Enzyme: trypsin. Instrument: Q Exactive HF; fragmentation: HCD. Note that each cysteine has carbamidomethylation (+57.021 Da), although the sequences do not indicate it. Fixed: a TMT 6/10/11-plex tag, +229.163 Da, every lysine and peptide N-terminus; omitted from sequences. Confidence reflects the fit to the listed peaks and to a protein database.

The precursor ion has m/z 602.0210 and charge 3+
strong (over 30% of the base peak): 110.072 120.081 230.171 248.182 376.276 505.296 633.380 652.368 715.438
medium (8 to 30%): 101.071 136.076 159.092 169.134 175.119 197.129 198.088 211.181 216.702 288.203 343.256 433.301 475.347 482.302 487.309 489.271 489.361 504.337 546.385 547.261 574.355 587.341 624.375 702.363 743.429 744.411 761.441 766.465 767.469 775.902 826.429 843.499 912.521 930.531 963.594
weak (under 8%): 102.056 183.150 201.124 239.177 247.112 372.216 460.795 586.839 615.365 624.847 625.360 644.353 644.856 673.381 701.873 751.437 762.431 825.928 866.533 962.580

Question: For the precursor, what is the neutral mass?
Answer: Applying (m/z − 1.00728) × 3 yields 1803.041 Da.

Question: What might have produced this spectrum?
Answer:
#1 MQLLQSLQEQK (confidence 99%)

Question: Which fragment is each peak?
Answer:
y1 376.276
cleaved tag 230.171
b4 715.438
y3 633.380
y2 504.337
y4 761.441
b2 489.271
Q immonium 101.071
y2-NH3 487.309
b5 843.499
b6 930.531
y4-NH3 744.411
b6-H2O 912.521
a3 574.355
y4-H2O 743.429
y3-H2O 615.365
E immonium 102.056
y4-H2O^2 372.216

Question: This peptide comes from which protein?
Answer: Thyroid hormone receptor interactor 11 (Trip11, A0A8I5ZKA2), residues 887 to 897; it is shared, with other genes numbering 1.